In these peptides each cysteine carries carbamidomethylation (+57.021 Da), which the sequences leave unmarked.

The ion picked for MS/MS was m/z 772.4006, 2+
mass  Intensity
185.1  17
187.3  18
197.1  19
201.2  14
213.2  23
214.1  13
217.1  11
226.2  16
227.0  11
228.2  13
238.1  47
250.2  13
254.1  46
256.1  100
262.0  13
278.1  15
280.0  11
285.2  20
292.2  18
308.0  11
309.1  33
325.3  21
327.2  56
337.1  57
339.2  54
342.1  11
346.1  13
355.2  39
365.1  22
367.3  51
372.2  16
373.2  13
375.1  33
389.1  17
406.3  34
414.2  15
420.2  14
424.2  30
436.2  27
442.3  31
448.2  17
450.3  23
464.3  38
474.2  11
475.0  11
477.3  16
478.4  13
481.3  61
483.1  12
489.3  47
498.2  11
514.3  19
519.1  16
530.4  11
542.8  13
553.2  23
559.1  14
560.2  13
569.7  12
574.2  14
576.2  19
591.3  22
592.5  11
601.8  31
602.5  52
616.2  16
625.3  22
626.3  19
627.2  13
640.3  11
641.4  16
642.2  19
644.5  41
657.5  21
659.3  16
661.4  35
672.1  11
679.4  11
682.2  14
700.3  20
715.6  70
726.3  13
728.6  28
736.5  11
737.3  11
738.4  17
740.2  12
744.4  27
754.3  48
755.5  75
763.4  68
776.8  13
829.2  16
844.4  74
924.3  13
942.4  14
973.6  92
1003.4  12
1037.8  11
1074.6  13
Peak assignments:
  375.1 y3 +SIR
  489.3 y4 +N
  602.5 y5 +L
  715.6 y6 +L
  844.4 y7 +E
  973.6 y8 +E
  256.1 b3 +PAS
  355.2 b4 +V
  442.3 b5 +S
  700.3 b7 +EE
  942.4 b9 +EL
  238.1 b3-H2O
  337.1 b4-H2O
  424.2 b5-H2O
  553.2 b6-H2O
  682.2 b7-H2O
  228.2 a3
  763.4 parent-H2O^2
Candidate peptides:
  PASVSEEELLNSIR - confident, 99%
Modifications: none; Chemical formula: C65H110N18O25; Bond coverage: 9 of 13; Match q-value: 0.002; Taxon: Mus musculus; Precursor neutral mass: 1542.787 Da

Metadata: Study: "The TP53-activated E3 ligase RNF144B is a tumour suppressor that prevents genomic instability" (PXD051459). In terms of species, the sample is from Mus musculus. The sample: material: oncogene-expressing (E1A, HRas G12V) mouse embryonic fibroblasts; genotype: Rnf144b knockdown (shRNA); medium: DMEM with 10% FBS. Proteolysis was carried out with trypsin. Which instrument and fragmentation? Orbitrap Eclipse and HCD. Low-resolution MS/MS; allow 0.5 m/z on fragment masses.